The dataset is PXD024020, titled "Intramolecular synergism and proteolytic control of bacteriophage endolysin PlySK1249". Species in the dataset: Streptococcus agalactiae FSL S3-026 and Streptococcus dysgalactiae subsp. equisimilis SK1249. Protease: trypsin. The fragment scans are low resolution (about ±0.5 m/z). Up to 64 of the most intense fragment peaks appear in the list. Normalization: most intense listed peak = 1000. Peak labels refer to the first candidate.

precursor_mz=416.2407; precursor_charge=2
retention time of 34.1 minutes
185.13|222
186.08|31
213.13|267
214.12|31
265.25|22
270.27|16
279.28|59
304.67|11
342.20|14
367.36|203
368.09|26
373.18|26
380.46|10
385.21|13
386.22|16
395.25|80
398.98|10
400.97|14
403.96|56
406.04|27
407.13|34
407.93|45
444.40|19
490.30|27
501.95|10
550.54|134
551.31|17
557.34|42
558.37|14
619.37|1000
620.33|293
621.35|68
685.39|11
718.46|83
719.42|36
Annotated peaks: y4 at 490.30; y5 at 619.37; y6 at 718.46; b2 at 213.13; a2 at 185.13; y5 13C at 620.33; y6 13C at 719.42
Proposed peptide: IVEETLK
Conf.: 0.90
Mods: none
Theoretical neutral mass: 830.4749 Da
Precursor error: -9.7 ppm
Share of listed intensity explained: 64%
Backbone bonds with an ion: 3 of 6
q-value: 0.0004
Order not fixed by the main ion series: E4-K7